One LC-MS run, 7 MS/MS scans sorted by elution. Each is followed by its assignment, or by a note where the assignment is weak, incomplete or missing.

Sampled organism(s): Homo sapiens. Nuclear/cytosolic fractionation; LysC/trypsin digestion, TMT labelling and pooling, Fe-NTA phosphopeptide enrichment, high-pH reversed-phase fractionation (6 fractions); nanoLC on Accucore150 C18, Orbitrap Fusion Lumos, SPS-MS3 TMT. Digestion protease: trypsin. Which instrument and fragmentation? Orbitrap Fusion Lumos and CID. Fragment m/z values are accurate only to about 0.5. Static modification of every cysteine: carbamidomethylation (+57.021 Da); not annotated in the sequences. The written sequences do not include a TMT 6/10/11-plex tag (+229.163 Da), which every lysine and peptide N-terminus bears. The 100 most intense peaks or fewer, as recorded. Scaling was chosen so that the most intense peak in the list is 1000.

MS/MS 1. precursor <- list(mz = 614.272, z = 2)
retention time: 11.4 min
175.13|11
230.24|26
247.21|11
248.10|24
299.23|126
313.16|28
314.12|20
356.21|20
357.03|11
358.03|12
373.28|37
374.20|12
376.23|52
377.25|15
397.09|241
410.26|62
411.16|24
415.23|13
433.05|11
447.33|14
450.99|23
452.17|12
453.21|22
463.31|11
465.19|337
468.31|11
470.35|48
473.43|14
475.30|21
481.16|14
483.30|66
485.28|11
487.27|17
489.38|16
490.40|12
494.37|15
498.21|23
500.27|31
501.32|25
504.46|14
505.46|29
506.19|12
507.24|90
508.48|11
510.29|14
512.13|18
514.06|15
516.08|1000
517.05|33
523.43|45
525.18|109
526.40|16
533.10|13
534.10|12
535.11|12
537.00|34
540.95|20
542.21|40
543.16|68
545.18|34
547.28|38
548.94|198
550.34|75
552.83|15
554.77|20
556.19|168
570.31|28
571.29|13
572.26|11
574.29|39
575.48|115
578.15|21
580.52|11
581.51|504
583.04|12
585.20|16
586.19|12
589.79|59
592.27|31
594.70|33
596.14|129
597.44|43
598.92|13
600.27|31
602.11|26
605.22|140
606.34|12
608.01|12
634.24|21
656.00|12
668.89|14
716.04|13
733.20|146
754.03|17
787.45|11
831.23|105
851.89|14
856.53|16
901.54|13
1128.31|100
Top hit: S[+79.9663]PSPPPT[+79.9663]R
Assignment confidence: likely, 70%
Other possibilities: S[+79.9663]PS[+79.9663]PPPTR (long shot, 15%)
The peaks do not settle the modification site.
Matched peaks (first sequence): {"397.09": "b1", "453.21": "y3", "483.30": "b3-H3PO4", "550.34": "y4", "581.51": "b3", "605.22": "precursor-H2O(2+)", "733.20": "y7-H3PO4", "831.23": "y7"}

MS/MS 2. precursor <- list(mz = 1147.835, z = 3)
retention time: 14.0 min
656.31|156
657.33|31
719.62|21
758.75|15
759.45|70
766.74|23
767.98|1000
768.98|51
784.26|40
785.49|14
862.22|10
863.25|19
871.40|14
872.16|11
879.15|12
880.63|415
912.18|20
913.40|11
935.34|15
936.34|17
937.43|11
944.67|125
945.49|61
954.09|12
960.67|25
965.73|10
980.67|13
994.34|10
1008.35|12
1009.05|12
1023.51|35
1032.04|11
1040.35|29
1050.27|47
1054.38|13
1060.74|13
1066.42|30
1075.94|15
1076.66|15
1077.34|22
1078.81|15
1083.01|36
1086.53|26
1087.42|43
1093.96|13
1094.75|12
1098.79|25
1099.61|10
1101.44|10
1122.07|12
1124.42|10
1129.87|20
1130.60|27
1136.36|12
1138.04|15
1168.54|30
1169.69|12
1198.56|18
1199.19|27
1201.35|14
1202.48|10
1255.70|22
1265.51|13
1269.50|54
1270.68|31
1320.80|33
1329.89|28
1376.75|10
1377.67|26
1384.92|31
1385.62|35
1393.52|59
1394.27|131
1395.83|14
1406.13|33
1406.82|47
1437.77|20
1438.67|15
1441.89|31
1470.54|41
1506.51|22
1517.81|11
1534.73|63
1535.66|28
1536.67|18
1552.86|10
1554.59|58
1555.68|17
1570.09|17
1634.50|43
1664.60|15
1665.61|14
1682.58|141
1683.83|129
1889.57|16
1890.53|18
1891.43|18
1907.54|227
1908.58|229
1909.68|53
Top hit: no reliable match

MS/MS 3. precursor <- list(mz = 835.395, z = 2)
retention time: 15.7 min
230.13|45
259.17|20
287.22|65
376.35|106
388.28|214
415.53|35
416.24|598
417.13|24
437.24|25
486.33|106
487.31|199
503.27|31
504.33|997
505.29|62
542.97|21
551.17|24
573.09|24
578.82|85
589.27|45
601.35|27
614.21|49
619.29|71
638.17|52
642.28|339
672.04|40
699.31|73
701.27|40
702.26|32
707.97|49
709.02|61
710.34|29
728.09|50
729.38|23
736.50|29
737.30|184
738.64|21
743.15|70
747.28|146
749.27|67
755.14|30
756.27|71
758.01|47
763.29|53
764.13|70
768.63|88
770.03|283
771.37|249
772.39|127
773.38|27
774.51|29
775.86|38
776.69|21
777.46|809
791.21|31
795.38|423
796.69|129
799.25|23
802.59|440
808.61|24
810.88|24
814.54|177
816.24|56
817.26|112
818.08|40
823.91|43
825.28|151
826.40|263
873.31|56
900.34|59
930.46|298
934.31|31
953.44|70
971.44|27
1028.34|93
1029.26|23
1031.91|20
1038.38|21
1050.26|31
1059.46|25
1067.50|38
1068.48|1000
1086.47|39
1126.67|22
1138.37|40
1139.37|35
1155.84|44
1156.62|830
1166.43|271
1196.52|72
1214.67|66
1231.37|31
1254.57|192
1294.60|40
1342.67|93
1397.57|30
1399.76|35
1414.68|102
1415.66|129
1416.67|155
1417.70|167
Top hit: GEPEGGS[+79.9663]QDQK
Assignment confidence: near certain, 99%
Other possibilities: none in contention
Explained intensity: 53% | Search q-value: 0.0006
Matched peaks: {"259.17": "a1", "287.22": "b1", "376.35": "y1", "388.28": "a2", "416.24": "b2", "417.13": "b2 13C", "437.24": "y6-H3PO4(2+)", "486.33": "y2-H2O or y6(2+)", "487.31": "y2-NH3", "504.33": "y2", "505.29": "y2 13C", "578.82": "y9-H3PO4(2+)", "601.35": "y3-H2O", "619.29": "y3", "642.28": "b4", "699.31": "b5", "729.38": "y4-H2O", "747.28": "y4", "756.27": "b6", "825.28": "b7-H3PO4", "826.40": "precursor-H2O(2+)", "930.46": "y7-H3PO4", "971.44": "y6", "1028.34": "y7", "1029.26": "y7 13C", "1059.46": "y8-H3PO4", "1068.48": "b9-H3PO4", "1156.62": "y9-H3PO4", "1166.43": "b9", "1196.52": "b10-H3PO4", "1254.57": "y9", "1294.60": "b10"}

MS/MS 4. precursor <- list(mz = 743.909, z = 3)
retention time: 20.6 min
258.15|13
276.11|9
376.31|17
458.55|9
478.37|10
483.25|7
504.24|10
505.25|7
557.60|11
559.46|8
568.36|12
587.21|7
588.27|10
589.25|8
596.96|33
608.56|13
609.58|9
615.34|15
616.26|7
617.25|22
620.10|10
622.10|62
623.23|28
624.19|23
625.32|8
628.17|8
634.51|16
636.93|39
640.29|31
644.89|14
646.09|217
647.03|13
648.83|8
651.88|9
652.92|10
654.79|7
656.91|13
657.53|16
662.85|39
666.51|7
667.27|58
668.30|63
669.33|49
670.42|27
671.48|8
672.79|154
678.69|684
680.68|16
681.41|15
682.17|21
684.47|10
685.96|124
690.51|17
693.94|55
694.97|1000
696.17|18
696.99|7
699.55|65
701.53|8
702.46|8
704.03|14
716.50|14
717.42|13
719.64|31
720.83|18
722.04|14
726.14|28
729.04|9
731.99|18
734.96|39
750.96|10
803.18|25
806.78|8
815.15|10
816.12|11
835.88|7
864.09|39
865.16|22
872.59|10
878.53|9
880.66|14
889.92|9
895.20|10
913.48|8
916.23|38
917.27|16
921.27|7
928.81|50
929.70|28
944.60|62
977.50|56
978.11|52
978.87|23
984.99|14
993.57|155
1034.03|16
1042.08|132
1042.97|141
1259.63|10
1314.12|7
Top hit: none found

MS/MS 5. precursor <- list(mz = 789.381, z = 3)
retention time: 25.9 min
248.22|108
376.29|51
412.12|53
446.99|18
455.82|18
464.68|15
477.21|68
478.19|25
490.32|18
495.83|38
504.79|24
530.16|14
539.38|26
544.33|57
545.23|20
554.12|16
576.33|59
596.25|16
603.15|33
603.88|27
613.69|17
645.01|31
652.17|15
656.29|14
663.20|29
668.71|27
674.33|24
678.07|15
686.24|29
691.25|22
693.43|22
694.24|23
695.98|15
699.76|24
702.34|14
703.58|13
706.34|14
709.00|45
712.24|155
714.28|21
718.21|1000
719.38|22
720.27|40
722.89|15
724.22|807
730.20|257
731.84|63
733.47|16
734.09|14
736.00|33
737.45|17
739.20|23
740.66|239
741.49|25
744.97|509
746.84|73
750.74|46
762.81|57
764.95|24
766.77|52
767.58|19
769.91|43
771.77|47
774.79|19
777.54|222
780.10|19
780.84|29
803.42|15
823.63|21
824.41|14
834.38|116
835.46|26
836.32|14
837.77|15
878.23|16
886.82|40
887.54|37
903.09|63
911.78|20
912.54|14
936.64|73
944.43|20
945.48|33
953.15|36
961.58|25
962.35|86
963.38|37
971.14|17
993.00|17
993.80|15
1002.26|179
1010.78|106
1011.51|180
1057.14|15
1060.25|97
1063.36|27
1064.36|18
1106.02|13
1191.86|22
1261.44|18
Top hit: no peptide assigned

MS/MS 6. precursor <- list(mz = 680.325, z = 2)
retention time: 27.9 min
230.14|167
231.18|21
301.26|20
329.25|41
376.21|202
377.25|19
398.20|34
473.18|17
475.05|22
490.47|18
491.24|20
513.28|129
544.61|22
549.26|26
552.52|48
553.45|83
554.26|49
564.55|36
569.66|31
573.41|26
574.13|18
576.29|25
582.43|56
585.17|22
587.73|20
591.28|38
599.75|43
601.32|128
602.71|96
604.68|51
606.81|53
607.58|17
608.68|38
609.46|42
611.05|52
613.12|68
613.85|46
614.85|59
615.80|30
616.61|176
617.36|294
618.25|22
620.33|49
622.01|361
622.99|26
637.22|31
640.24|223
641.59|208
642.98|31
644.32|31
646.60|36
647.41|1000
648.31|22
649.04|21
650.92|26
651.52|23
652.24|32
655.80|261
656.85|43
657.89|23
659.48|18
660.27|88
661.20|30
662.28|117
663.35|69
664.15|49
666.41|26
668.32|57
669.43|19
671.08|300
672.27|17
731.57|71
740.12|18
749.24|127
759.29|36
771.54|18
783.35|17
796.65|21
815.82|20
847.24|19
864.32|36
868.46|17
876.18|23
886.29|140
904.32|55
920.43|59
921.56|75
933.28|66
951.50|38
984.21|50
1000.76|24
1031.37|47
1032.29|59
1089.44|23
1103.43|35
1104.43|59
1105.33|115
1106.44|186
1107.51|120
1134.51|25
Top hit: VS[+79.9663]DEEDK
Assignment confidence: very likely, 90%
Other possibilities: none in contention
Explained intensity: 16% | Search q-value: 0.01
Matched peaks: {"329.25": "b1", "376.21": "y1", "377.25": "y1 13C", "398.20": "b2-H3PO4", "491.24": "y2", "513.28": "b3-H3PO4", "620.33": "y3", "671.08": "precursor-H2O(2+)", "749.24": "y4", "864.32": "y5", "886.29": "b6-H3PO4", "1031.37": "y6"}

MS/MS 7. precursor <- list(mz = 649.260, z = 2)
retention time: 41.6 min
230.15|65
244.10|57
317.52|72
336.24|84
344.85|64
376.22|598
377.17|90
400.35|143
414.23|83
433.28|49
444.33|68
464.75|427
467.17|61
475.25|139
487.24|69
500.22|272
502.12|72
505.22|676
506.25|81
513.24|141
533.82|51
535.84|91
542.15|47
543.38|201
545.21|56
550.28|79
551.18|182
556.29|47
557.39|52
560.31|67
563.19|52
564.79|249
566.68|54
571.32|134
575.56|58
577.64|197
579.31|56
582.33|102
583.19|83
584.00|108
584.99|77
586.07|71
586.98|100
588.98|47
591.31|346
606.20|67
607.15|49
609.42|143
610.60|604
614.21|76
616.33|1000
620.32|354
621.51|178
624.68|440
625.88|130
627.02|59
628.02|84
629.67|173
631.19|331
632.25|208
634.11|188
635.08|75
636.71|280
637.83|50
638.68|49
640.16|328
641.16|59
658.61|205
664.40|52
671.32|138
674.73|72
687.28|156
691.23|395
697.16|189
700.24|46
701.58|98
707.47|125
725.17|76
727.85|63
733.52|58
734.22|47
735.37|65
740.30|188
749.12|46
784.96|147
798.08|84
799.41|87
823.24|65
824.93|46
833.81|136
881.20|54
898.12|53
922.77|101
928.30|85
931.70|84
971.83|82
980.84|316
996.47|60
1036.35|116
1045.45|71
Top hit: not identified